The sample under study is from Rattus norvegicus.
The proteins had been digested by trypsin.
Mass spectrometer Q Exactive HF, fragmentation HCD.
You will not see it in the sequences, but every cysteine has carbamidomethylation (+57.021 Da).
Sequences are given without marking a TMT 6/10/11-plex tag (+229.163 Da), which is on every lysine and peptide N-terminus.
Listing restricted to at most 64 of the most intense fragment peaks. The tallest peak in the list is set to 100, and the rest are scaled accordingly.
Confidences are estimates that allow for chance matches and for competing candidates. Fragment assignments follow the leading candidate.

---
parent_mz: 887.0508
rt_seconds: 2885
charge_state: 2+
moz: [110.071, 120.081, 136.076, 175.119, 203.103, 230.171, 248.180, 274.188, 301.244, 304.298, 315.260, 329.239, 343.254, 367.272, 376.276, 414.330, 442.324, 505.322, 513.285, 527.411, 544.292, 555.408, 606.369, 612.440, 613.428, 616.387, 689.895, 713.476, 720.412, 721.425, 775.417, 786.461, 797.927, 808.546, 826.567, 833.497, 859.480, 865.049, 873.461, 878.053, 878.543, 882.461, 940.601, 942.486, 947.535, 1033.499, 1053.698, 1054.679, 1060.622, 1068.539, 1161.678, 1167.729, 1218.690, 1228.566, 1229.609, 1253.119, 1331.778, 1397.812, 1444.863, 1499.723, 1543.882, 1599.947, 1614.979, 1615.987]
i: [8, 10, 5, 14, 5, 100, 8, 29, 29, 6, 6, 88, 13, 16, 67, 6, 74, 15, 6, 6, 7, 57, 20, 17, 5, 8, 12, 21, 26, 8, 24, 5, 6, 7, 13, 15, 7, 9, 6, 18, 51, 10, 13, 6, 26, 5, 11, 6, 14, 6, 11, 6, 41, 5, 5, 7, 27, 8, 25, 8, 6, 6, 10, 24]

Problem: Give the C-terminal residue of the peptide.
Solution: K, that is, lysine.

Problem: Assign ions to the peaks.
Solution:
* 376.276 = y_1
* 505.322 = y_2
* 606.369 = y_3
* 720.412 = y_4
* 833.497 = y_5
* 947.535 = y_6
* 1060.622 = y_7
* 1161.678 = y_8
* 1218.690 = y_9
* 1331.778 = y_10
* 1444.863 = y_11
* 329.239 = b_1
* 442.324 = b_2
* 555.408 = b_3
* 713.476 = b_5
* 826.567 = b_6
* 940.601 = b_7
* 1053.698 = b_8
* 1167.729 = b_9
* 1397.812 = b_11
* 808.546 = b_6-H2O
* 301.244 = a_1
* 414.330 = a_2
* 527.411 = a_3
* 878.053 = prec-H2O++
* 878.543 = prec-NH3++
* 230.171 = intact tag

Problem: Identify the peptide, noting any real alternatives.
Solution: VILGTLNLNTEK - confident

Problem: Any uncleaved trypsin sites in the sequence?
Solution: No missed cleavages.